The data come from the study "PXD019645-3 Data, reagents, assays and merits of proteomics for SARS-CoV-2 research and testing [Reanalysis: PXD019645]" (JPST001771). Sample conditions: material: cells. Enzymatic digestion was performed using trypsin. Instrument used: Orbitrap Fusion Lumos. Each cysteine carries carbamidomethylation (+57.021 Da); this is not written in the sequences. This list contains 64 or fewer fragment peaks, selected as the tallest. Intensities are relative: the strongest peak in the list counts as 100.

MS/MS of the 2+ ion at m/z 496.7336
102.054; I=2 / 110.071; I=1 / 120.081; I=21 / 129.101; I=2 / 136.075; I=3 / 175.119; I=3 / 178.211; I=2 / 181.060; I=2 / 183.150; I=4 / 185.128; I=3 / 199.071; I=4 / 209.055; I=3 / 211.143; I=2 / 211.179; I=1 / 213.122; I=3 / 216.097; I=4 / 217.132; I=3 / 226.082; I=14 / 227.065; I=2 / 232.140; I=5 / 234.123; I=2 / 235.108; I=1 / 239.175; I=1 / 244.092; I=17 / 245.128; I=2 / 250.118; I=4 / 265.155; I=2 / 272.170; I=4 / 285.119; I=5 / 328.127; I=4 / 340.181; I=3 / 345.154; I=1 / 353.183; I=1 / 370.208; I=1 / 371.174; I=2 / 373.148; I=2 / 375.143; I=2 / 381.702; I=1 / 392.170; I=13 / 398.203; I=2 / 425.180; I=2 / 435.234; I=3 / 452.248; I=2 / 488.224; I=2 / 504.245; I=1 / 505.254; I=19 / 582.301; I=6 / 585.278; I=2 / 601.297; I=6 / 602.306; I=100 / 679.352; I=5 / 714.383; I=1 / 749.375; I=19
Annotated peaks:
y1+	175.119
y2+	232.140
y3+	392.170
y4+	505.254
y5+	602.306
y6+	749.375
b2+	244.092
b5+	601.297
y3-NH3+	375.143
y5-NH3+	585.278
b2-H2O+	226.082
b2-NH3+	227.065
b3-H2O+	373.148
a1+	102.054
a2+	216.097
parent-NH3++	488.224
PL-CO internal	183.150
PL internal	211.143
FP-CO internal	217.132
FP internal	245.128
PLC internal	371.174
immonium F	120.081
Peptide call: ENFPLCGR
Estimated confidence: 0.99
PTMs: only the fixed ones
Calculated mass: 991.4546 Da
Precursor mass error: -1.9 ppm
Backbone bonds with an ion: 6 of 7
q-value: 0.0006
Neutral mass: 991.453 Da